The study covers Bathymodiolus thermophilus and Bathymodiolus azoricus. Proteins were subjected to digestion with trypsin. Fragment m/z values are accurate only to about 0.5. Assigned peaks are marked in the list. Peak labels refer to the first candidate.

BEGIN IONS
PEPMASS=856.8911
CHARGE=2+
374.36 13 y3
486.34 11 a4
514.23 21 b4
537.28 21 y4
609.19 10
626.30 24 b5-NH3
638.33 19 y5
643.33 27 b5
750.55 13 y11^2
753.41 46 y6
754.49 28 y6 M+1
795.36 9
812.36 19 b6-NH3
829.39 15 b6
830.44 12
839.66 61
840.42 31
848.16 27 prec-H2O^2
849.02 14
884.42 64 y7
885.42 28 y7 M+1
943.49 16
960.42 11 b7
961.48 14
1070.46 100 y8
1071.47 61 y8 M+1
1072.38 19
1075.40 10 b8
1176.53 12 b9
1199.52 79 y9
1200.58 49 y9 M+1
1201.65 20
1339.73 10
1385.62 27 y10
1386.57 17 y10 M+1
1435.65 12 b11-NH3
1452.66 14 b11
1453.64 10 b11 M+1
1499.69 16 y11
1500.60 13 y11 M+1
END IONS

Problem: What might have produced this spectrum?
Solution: VNNWEWMDTYLNK (99%)

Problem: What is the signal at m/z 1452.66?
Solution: m/z 1452.66, ion b11, the first 11 residues (VNNWEWMDTYL), charge 1+.

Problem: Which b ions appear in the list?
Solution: b4, b5, b6, b7, b8, b9 and b11.

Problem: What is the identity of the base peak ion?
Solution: The peak at m/z 1070.46 is assigned to y8, which represents the last 8 residues (WMDTYLNK), charge 1+.

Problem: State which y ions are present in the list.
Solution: y3, y4, y5, y6, y7, y8, y9, y10 and y11.